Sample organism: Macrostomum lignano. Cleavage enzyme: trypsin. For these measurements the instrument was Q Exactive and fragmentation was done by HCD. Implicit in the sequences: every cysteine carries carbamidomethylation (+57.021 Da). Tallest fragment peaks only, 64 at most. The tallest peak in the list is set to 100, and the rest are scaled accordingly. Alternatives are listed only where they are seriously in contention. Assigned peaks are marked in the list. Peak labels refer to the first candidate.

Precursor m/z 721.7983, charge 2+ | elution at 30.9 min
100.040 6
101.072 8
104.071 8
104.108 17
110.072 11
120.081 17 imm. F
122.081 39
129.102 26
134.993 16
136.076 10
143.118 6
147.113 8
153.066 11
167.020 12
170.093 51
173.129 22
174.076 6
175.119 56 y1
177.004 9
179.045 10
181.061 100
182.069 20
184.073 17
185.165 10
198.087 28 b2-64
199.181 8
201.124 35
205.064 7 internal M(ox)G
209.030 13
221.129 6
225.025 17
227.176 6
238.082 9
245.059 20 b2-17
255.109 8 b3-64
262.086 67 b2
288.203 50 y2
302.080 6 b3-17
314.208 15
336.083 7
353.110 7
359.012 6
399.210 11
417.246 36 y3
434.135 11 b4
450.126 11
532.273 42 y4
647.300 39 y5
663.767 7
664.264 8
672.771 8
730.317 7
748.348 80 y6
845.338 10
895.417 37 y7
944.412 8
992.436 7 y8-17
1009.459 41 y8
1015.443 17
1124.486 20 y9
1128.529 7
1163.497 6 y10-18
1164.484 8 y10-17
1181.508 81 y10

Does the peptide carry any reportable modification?
Yes, the peptide carries oxidation on M2.

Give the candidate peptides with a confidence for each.
NM(ox)GDNFTDDEIR, firm

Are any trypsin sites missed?
Missed sites: 0.

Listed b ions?
b2 and b4.

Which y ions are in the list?
y1, y2, y3, y4, y5, y6, y7, y8, y9 and y10.

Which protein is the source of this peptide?
Uncharacterized protein (BOX15_Mlig010589g1, A0A267DI56), residues 127 to 138; it is shared, with other genes numbering 3.